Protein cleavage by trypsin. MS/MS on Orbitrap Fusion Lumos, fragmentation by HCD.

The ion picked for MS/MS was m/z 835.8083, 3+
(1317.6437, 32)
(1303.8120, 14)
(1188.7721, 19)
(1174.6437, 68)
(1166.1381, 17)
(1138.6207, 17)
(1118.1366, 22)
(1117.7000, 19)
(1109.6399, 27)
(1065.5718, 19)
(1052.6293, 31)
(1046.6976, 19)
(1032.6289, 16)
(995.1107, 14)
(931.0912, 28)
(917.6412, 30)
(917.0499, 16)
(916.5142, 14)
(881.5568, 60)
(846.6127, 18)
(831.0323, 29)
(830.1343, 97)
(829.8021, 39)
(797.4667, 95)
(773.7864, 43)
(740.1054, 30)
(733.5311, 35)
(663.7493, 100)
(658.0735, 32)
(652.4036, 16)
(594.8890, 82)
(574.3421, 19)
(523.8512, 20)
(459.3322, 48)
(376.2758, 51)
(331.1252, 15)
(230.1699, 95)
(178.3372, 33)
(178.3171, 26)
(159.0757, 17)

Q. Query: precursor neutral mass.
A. 2504.403 Da, the result of (m/z minus 1.00728) times 3.

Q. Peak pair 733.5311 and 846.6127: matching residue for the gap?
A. The separation is 113.0816, consistent with leucine or isoleucine (L/I) at residue mass 113.0841.

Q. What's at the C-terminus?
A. K, that is, lysine.

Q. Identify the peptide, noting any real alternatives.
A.
- DATNDQVTK[TMT6plex]DAAEAIK[TMT6plex]K[TMT6plex] 99%

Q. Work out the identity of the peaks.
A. 159.0757 [a2]; 230.1699 [tag ion]; 331.1252 [internal TND]; 376.2758 [y1]; 459.3322 [y4 2+]; 523.8512 [y5 2+]; 574.3421 [internal TK[TMT6plex]D]; 594.8890 [y7 2+]; 652.4036 [y8 2+]; 733.5311 [y2]; 740.1054 [y14 3+]; 773.7864 [y15 3+]; 797.4667 [y16 3+]; 829.8021 [parent-H2O 3+]; 830.1343 [parent-NH3 3+]; 831.0323 [y9 2+]; 846.6127 [y3]; 881.5568 [y10 2+]; 917.6412 [y4]; 931.0912 [y11 2+]; 995.1107 [y12 2+]; 1046.6976 [y5]; 1052.6293 [y13 2+]; 1065.5718 [b16 2+]; 1109.6399 [y14 2+]; 1188.7721 [y7]; 1303.8120 [y8]; 1317.6437 [b10]